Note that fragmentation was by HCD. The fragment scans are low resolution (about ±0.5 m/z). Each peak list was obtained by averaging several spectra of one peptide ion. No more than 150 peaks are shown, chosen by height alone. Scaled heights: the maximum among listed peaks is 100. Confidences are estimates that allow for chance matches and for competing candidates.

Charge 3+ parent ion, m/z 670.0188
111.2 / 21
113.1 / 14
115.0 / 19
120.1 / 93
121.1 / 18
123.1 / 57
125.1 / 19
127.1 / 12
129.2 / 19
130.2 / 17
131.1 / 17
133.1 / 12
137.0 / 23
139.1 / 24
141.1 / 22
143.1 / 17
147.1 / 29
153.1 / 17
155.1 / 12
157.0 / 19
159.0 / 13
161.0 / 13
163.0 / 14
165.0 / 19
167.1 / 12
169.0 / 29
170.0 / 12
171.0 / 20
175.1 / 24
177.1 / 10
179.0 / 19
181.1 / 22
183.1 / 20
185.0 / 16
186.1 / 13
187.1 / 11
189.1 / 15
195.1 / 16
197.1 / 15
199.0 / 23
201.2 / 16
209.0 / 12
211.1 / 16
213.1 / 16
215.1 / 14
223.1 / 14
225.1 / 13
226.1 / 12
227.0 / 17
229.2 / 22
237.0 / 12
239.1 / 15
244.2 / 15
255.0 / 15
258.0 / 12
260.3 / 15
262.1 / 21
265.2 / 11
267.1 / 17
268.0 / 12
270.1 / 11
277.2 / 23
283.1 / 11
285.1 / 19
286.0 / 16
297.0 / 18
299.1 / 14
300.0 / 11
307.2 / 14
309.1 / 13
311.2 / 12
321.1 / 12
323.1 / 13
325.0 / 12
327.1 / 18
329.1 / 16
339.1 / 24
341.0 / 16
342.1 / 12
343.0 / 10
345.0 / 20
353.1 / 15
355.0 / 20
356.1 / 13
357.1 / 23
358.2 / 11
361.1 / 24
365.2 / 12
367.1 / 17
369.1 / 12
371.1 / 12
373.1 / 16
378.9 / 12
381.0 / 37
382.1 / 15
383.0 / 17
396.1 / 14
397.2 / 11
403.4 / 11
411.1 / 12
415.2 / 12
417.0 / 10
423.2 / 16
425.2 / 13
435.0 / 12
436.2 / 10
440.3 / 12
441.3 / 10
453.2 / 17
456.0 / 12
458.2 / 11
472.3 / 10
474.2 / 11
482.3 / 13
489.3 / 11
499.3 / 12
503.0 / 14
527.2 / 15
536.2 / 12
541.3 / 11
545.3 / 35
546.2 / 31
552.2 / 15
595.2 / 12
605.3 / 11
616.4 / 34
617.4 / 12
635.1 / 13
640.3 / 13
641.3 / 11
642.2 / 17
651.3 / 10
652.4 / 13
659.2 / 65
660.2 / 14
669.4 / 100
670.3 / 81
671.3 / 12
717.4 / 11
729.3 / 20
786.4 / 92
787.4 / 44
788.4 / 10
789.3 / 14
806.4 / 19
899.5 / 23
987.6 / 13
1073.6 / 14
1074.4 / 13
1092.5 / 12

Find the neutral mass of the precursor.
The neutral mass is 2007.035 Da, from (m/z − 1.00728) × 3.

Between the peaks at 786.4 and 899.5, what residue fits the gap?
A gap of 113.1 fits leucine or isoleucine (L/I), residue mass 113.1.

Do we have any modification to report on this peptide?
Yes, the peptide has oxidation on M1.

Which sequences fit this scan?
M[Oxidation]NVGQIFESSLGLAGDLLK 0.99

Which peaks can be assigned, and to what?
Imm-F: 120.1
y8: 786.4
b6: 659.2
y8 iso1: 787.4
y5: 545.3
y6: 616.4
y1: 147.1
b3: 361.1
y9: 899.5
y7: 729.3
b7: 806.4
b6-17: 642.2
y11: 1073.6
b6 iso1: 660.2
b7-17: 789.3
b12(2+): 640.3
y6 iso1: 617.4

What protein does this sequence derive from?
DNA-directed RNA polymerase subunit beta (rpoB, P16023), residues 866 to 884.

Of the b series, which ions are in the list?
b3, b6, b7 and b12.

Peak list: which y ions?
y1, y5, y6, y7, y8, y9 and y11.